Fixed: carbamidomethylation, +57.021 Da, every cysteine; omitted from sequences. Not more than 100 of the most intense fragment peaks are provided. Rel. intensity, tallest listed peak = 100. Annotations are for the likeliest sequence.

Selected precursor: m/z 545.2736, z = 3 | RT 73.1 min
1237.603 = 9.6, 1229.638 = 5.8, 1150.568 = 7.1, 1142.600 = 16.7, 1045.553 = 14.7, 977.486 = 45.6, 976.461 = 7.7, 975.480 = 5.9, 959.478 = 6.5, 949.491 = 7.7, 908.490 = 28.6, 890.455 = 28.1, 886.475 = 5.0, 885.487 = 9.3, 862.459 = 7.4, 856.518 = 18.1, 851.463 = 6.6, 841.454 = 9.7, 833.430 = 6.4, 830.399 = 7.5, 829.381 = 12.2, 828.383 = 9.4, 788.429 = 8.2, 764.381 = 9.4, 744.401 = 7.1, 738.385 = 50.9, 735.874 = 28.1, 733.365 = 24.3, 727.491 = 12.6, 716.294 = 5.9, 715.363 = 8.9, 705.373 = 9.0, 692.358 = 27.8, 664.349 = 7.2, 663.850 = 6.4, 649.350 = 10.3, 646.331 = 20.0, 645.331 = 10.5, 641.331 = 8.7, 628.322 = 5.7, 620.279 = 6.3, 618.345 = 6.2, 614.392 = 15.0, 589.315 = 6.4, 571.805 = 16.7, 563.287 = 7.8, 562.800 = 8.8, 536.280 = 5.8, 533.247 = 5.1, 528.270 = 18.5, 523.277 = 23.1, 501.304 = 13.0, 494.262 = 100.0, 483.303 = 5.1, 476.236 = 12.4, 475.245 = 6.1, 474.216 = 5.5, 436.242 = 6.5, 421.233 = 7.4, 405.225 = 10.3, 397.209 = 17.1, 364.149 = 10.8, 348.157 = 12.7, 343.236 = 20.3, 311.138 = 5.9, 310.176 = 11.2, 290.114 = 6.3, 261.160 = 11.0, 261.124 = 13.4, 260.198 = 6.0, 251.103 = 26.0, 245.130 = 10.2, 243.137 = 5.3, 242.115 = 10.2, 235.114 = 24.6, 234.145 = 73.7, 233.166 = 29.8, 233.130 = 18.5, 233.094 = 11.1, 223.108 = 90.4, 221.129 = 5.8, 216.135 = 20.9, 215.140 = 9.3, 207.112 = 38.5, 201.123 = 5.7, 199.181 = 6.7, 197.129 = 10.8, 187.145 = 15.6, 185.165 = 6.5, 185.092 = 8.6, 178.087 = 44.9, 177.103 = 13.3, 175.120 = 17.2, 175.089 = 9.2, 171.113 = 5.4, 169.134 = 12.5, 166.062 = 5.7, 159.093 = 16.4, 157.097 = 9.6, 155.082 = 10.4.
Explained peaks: {"y2": 234.145, "y3": 397.209, "y4": 494.262, "y5": 641.331, "y6": 738.385, "y7": 851.463, "y8": 908.490, "y9": 1045.553, "y9++": 523.277, "y10": 1142.600, "y10++": 571.805, "y11": 1229.638, "y12++": 663.850, "y13++": 692.358, "y14++": 735.874, "b2": 251.103, "b12": 1237.603, "y2-H2O": 216.135, "y10-H2O++": 562.800, "y10-NH3++": 563.287, "b2-H2O": 233.094, "b3-H2O": 290.114, "a2": 223.108, "int. GP": 155.082, "int. PS-CO": 157.097, "int. GL": 171.113, "int. PS": 185.092, "int. PY-CO": 233.130, "int. SGP": 242.115, "int. PF": 245.130, "int. PY": 261.124, "int. PYS": 348.157, "int. PHGL": 405.225, "int. PSPHGL": 589.315, "int. PHGLPF": 649.350, "y12++ isotope": 664.349}
Match: YSGPSPHGLPFPYSK - near certain, 99%
Elemental formula: C78H108N18O21 | Matched intensity: 49% | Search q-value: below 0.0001 | Neutral mass: 1632.799 Da | Stretches of unproven order: S14-K15

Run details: The biological source of the sample is Bombyx mori. Conditions of this sample: material: whole animal; time: pupa, day 3 post-pupation; stage: pupa. Digested with trypsin. Measured on Orbitrap Exploris 480 (HCD).